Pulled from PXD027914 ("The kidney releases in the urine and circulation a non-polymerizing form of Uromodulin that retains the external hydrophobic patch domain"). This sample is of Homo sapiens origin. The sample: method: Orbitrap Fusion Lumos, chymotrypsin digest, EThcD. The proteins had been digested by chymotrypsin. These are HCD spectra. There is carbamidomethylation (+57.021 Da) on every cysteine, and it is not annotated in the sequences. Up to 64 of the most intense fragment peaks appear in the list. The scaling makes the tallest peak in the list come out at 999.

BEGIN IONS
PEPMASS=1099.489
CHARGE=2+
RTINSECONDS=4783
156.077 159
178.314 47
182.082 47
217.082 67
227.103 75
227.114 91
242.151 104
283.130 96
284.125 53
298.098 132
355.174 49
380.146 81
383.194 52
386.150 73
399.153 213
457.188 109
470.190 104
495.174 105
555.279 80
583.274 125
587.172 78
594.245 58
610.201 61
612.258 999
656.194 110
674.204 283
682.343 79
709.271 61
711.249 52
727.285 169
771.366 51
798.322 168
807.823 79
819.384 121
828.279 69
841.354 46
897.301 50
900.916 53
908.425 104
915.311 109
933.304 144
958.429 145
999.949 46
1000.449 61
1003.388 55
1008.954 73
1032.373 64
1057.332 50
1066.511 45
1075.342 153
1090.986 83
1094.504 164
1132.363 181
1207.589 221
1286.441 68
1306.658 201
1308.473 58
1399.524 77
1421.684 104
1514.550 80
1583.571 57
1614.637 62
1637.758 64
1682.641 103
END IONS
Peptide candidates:
1. LQKGNDDHWIVDTDYDTY (99%)
PTMs: none; Formula: C97H136N24O35; Matched intensity: 28%; Protein: Retinol-binding protein 4 (RBP4, P02753); Organism: Homo sapiens; Residues whose order the peaks leave open: L1-Q2, K3-D7, T13-D14
Ion assignments:
  182.082 y1
  242.151 b2
  283.130 y2
  380.146 y3-H2O
  495.174 int DTDY
  771.366 b7
  819.384 b14²⁺
  900.916 b15²⁺
  908.425 b8
  958.429 b16²⁺
  999.949 b17-H2O²⁺
  1000.449 b17-NH3²⁺
  1008.954 b17²⁺
  1066.511 a9
  1090.986 p-NH3²⁺
  1094.504 b9
  1207.589 b10
  1306.658 b11
  1421.684 b12
  1637.758 b14